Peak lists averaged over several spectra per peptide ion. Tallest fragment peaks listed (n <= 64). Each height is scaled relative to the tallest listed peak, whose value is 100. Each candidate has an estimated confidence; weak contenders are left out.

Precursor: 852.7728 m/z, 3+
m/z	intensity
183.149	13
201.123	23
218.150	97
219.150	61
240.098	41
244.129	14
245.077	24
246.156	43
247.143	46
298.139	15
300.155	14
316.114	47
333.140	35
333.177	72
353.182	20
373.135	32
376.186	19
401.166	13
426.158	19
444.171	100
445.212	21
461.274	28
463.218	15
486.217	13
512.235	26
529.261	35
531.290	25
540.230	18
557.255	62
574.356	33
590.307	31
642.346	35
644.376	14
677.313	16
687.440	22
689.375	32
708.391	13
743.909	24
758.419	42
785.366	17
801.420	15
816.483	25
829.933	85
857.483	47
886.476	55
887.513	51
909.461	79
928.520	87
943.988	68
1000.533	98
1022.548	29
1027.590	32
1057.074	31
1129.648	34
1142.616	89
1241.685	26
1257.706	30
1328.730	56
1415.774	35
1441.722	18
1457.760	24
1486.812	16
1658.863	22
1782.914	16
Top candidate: ADEQILDIGDASAQELAEILKN[Deamidated]AK (0.99)
Formula: C109H182N28O42; Calculated mass: 2555.2966 Da; Backbone bonds with an ion: 19 of 23; Source protein: Phosphoglycerate kinase (pgk, P0A799); Species: Escherichia coli; Order not fixed by the main ion series: A1-E3, E15-L16, A23-K24
Explained peaks:
y2-NH3	201.12
y2	218.15
KN[Deamidated] internal	244.13
DE internal	245.08
b3	316.11
y3	333.18
DEQ internal	373.14
DIGD internal	401.17
b4-H2O	426.16
b4	444.17
y4	461.27
DEQI internal	486.22
a5	529.26
b5-NH3	540.23
b5	557.26
y5	574.36
y6	687.44
y13^2	708.39
y14^2	743.91
b7	785.37
y15^2	801.42
y7	816.48
y16^2	829.93
y17^2	886.48
y8	887.51
y18^2	943.99
y19^2	1000.53
y20^2	1057.07
y10	1129.65
y11	1257.71
y12	1328.73
y13	1415.77
y14	1486.81
y16	1658.86

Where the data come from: Species of origin: Escherichia coli. MS/MS fragmentation: HCD.